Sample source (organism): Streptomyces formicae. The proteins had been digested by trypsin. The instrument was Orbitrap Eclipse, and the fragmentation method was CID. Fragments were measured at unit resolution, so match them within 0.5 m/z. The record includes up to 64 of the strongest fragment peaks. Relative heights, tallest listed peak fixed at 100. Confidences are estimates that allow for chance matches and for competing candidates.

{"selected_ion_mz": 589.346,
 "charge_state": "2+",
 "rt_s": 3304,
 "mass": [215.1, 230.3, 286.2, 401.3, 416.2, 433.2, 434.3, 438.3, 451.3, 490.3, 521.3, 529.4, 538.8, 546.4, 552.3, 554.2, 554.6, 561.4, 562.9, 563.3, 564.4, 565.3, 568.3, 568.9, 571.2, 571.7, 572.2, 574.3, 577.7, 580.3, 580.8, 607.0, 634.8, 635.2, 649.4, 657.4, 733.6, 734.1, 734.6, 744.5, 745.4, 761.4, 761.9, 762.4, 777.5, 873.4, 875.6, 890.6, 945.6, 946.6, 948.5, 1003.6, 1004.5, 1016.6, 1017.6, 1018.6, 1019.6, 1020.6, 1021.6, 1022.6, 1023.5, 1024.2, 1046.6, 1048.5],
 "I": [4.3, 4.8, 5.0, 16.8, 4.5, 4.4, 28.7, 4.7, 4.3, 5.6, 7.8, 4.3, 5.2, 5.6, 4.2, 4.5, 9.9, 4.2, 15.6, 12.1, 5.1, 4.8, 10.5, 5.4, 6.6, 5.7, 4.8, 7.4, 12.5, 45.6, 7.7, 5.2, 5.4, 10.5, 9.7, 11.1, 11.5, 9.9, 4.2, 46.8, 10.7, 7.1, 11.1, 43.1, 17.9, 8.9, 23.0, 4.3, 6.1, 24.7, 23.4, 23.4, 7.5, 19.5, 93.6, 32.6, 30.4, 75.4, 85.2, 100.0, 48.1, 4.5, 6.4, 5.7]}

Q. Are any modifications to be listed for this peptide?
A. Yes. Reportable: a TMTpro tag on the N-terminus.

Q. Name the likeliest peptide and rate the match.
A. [+304.2071]-ESAGLLAGR [0.99]

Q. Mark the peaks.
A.
| m/z | ion |
|---|---|
| 416.2 | y4 |
| 529.4 | y5 |
| 657.4 | y7 |
| 744.5 | y8 |
| 434.3 | b1 |
| 521.3 | b2 |
| 649.4 | b4 |
| 762.4 | b5 |
| 875.6 | b6 |
| 946.6 | b7 |
| 1003.6 | b8 |
| 215.1 | y2-NH3 |
| 286.2 | y3-NH3 |
| 568.3 | y6-H2O |
| 574.3 | b3-H2O |
| 580.3 | p-H2O^2+ |
| 745.4 | y8 isotope |
| 1004.5 | b8 isotope |

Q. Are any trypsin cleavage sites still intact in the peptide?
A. Missed sites: 0.

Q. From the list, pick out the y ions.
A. y4, y5, y7 and y8.